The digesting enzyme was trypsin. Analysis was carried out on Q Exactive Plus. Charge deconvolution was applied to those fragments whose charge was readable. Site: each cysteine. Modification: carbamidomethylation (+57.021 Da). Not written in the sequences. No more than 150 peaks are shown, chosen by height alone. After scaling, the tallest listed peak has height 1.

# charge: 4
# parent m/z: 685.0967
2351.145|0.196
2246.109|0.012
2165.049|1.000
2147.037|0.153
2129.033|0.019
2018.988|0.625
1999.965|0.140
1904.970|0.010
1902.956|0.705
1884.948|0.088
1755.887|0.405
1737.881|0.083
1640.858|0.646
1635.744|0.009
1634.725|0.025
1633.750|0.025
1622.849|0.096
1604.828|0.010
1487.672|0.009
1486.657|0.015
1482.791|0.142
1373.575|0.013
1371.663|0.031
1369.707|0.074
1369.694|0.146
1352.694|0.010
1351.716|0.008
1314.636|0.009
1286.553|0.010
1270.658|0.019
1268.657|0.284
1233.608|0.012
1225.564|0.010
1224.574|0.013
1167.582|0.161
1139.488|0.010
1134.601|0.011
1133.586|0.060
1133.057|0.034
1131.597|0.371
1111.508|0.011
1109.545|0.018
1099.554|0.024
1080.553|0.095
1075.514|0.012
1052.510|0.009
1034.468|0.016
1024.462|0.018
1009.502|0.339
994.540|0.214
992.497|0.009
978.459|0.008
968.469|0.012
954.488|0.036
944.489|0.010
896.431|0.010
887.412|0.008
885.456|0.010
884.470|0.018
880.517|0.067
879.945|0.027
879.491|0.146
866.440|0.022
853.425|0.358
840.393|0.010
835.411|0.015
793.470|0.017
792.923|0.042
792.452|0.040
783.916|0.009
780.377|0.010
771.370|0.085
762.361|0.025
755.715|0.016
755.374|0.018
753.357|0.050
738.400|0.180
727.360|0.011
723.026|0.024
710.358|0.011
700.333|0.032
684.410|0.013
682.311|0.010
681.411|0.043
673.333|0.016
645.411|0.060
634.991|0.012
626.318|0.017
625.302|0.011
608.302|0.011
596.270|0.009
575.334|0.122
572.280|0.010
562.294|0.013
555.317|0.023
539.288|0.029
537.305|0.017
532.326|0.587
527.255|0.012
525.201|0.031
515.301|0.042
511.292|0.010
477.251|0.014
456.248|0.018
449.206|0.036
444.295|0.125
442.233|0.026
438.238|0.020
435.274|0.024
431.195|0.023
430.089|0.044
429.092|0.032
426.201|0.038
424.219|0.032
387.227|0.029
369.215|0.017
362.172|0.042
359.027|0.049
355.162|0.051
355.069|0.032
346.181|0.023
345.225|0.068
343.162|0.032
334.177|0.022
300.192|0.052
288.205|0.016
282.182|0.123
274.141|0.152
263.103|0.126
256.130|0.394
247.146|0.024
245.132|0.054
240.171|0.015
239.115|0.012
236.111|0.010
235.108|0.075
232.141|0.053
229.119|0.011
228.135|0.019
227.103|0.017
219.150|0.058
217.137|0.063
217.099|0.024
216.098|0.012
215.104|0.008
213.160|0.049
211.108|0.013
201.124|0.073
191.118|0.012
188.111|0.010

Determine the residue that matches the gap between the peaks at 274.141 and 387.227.
Peak-to-peak difference 113.086; matches leucine or isoleucine (L/I), residue mass 113.084.

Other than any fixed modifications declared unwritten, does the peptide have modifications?
Nope.

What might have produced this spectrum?
SSVLSVFDFDGTLTHHDSFIPFLR
Confidence: high
Other contenders: none in contention

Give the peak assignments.
* 288.205 = y2
* 435.274 = y3
* 532.326 = y4
* 645.411 = y5
* 994.540 = y8
* 1131.597 = y9
* 1268.657 = y10
* 1369.707 = y11
* 1482.791 = y12
* 1640.858 = y14
* 1755.887 = y15
* 1902.956 = y16
* 634.991 = y16 3+
* 1009.502 = y17 2+
* 673.333 = y17 3+
* 2165.049 = y18
* 755.374 = y19 3+
* 2351.145 = y20
* 274.141 = b3
* 387.227 = b4
* 515.301 = y4-NH3
* 626.318 = y10-NH3 2+
* 783.916 = y13-NH3 2+
* 1622.849 = y14-H2O
* 1737.881 = y15-H2O
* 1884.948 = y16-H2O
* 1999.965 = y17-H2O
* 2147.037 = y18-H2O
* 2246.109 = y19-H2O
* 256.130 = b3-H2O
* 369.215 = b4-H2O
* 456.248 = b5-H2O
* 555.317 = b6-H2O
* 201.124 = int(LS)
* 213.160 = int(VL)
* 217.099 = int(SF-H2O)
* 219.150 = int(VF-CO)
* 235.108 = int(SF)
* 239.115 = int(TH)
* 247.146 = int(VF)
* 263.103 = int(FD)
* 282.182 = int(SVL-H2O)
* 300.192 = int(SVL)
* 334.177 = int(SVF)
* 362.172 = int(VFD)
* 449.206 = int(SVFD)
* 525.201 = int(FDFD)
* 236.111 = int(SF) M+1
* 755.715 = y19 3+ M+1